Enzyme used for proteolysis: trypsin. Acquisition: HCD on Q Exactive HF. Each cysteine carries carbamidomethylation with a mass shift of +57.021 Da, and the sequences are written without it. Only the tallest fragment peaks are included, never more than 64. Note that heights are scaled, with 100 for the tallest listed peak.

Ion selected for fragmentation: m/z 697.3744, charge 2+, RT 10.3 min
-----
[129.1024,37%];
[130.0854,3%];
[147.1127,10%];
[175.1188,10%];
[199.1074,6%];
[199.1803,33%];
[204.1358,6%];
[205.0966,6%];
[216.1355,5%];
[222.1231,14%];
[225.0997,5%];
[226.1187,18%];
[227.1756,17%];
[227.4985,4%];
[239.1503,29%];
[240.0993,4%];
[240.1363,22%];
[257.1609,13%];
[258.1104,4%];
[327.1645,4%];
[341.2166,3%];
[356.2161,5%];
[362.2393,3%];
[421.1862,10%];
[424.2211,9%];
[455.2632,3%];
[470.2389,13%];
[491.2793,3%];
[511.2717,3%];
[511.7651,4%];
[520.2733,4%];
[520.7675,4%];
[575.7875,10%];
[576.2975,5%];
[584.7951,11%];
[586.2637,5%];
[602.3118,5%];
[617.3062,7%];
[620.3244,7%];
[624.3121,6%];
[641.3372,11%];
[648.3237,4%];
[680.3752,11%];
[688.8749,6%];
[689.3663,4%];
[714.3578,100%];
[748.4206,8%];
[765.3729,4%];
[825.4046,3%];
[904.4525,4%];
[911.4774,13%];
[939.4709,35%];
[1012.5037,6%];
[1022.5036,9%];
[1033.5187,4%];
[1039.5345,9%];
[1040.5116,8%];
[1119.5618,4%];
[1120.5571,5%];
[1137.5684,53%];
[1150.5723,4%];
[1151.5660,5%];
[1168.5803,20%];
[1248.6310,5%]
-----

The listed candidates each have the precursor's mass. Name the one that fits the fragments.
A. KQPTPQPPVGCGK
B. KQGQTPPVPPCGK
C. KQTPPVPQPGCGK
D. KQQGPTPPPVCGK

Option A.

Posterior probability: 90%
Matched peaks: 714.3578 -> y7; 1137.5684 -> y11; 129.1024 -> y1-18; 939.4709 -> y9; 239.1503 -> b2-18; 240.1363 -> b2-17; 226.1187 -> int. QP; 257.1609 -> b2; 470.2389 -> y9^2+; 680.3752 -> b6; 147.1127 -> y1; 421.1862 -> y4; 424.2211 -> int. QPTP; 1022.5036 -> y10-18; 1040.5116 -> y10; 617.3062 -> y6; 624.3121 -> b12^2+; 199.1074 -> int. PT; 204.1358 -> y2; 1120.5571 -> y11-17; 511.7651 -> y10-18^2+; 1119.5618 -> y11-18; 520.7675 -> y10^2+; 327.1645 -> int. QPT; 455.2632 -> b4; 130.0854 -> y1-17